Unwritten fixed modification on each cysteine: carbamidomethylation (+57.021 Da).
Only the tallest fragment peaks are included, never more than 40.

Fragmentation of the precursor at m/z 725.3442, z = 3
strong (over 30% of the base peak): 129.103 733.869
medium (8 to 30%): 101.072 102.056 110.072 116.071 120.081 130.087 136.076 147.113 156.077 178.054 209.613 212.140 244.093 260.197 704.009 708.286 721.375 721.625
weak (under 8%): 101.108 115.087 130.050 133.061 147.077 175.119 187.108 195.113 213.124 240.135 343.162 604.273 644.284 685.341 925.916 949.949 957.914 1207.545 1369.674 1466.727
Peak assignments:
m/z 147.113: y1 +K
m/z 260.197: y2 +I
m/z 1369.674: y11
m/z 685.341: y11++
m/z 1466.727: y12 +P
m/z 733.869: y12++
m/z 949.949: y16++
m/z 708.286: b6
m/z 957.914: b16++
m/z 129.103: y1-H2O
m/z 130.087: y1-NH3
m/z 212.140: b2-CH4SO
m/z 101.108: a1
m/z 704.009: precursor-CH4SO+++
m/z 102.056: immonium E
m/z 136.076: immonium Y
Shortlist: {"KM[Oxidation]DSTEPPYSEARYNEIK": "highly likely"}
Molecular formula: C93H144N24O34S; Intensity explained: 61%; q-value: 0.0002; Precursor neutral mass: 2173.011 Da

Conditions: The sample was taken from Macrostomum lignano. Experimental condition: strain: DV1; material: tail tissue; extract: deglycosylated. The digest was prepared with Lys-N. Setup: Q Exactive, HCD.